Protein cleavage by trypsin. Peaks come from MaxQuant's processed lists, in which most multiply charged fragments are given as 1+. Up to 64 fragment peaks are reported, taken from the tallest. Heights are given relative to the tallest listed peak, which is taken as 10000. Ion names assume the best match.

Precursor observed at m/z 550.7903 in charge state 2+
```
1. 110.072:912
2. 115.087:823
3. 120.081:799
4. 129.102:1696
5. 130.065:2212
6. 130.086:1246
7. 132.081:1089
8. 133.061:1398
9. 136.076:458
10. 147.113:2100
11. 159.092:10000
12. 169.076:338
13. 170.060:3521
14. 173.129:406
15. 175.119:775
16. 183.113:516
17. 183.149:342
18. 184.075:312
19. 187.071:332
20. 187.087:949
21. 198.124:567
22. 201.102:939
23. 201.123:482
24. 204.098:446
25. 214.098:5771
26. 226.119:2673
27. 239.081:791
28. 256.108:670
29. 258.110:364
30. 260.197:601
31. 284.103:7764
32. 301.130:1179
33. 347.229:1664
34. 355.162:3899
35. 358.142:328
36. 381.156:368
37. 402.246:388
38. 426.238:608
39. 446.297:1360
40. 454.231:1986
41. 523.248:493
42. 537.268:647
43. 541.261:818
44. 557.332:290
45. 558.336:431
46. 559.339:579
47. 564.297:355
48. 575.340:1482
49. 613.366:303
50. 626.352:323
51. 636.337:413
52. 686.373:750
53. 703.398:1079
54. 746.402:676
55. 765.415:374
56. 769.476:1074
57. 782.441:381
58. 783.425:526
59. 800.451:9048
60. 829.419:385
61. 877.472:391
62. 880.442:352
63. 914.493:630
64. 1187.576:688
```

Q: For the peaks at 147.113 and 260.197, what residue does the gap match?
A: The step is 113.084; leucine or isoleucine (L/I) has residue mass 113.084 and matches it.

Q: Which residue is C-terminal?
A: K = lysine.

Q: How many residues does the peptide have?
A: 9 residues long.

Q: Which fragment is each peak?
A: y_1 = 147.113, y_2 = 260.197, y_3 = 347.229, y_4 = 446.297, y_5 = 575.340, y_6 = 703.398, y_7 = 800.451, y_8 = 914.493, b_2 = 301.130, y_1-H2O = 129.102, y_1-NH3 = 130.086, y_5-H2O = 557.332, y_6-NH3 = 686.373, y_7-H2O = 782.441, y_7-NH3 = 783.425, b_2-NH3 = 284.103, b_3-NH3 = 381.156, internal-SL-CO = 173.129, internal-SL-H2O = 183.113, internal-PQ-CO = 198.124, internal-SL = 201.123, internal-PQ = 226.119, internal-QE = 258.110, internal-PQE = 355.162, internal-PQEV = 454.231, internal-PQEVS = 541.261, imm. W = 159.092

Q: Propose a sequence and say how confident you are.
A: WNPQEVSLK (confidence 0.99)

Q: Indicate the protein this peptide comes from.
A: Clavesin-1-like (LOC118273547, A0A9R0DAU9, Spodoptera frugiperda), residues 145 to 153 (other genes whose proteins hold it: 1).

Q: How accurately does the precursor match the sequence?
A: Using the theoretical m/z of 550.7904, one obtains an error of -0.1 ppm.